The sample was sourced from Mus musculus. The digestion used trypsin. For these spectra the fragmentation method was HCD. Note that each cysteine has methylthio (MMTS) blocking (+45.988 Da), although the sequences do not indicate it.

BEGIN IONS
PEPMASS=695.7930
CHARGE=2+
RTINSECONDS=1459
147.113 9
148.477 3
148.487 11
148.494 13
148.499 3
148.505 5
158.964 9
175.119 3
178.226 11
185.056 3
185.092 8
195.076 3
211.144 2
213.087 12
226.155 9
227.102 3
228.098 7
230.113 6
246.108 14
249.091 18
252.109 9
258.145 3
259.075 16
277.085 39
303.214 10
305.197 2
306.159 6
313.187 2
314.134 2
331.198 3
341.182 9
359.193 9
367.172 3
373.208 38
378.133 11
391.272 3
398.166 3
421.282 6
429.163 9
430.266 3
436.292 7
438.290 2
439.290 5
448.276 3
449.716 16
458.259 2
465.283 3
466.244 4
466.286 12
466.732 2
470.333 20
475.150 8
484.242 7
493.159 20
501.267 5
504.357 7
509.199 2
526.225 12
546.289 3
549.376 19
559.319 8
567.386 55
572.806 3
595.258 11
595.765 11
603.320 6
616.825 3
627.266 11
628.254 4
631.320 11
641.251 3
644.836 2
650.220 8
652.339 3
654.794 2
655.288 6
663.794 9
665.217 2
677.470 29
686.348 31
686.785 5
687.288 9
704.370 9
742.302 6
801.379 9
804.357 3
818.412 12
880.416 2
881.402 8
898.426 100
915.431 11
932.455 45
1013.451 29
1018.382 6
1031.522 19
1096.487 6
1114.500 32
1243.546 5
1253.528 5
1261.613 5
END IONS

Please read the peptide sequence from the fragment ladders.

The precursor appears at m/z 695.7930 with charge 2+; its neutral mass is 1389.571 Da.

y ladder, read from the C-terminal end, beginning with water plus a proton (19.018):
y1 147.113: +128.095 = K
y3 373.208: +226.095 = possibly E + P (order not shown)
y4 501.267: +128.059 = Q
y6 686.348: +185.081 = possibly A + N, or G + Q (order not shown)
y7 801.379: +115.031 = D
y8 898.426: +97.047 = P
y9 1013.451: +115.025 = D
y10 1114.500: +101.049 = T
y11 1243.546: +129.046 = E
Beyond the last y ion, up to the whole peptide (MH+): 147.03 = M(+15.99)

b series, N-terminal end first, starting from the mass of a proton (1.007):
b2 277.085: +276.078 = possibly E + M(+15.99) (order not shown)
b3 378.133: +101.048 = T
b4 493.159: +115.026 = D
b(n) 1018.382: +525.223 = an unread stretch
Last b ion to MH+ minus water: 354.19 = an unread stretch

From these steps alone: M(ox)ETDPD<185.081>Q<226.095>K.

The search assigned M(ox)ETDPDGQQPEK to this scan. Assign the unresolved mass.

Gap 185.081 -> GQ (185.080)
Gap 226.095 -> PE (226.095)
Peptide mass: 1389.572 Da (calculated).

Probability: 0.99
Peak identities: y1 at 147.113 | b2-CH4SO at 213.087 | PE internal at 227.102 | a2 at 249.091 | y2-H2O at 258.145 | b2-H2O at 259.075 | b2 at 277.085 | b3-CH4SO at 314.134 | y3 at 373.208 | b3 at 378.133 | PDGQ internal at 398.166 | b4-CH4SO at 429.163 | y8 2+ at 449.716 | b4-H2O at 475.150 | y4-NH3 at 484.242 | b4 at 493.159 | y4 at 501.267 | PDGQQ internal at 526.225 | precursor-CH4SO 2+ at 663.794 | y6 at 686.348 | precursor-H2O 2+ at 686.785 | y7 at 801.379 | y8-H2O at 880.416 | y8-NH3 at 881.402 | y8 at 898.426 | y9 at 1013.451 | b9 at 1018.382 | y10-H2O at 1096.487 | y10 at 1114.500 | y11 at 1243.546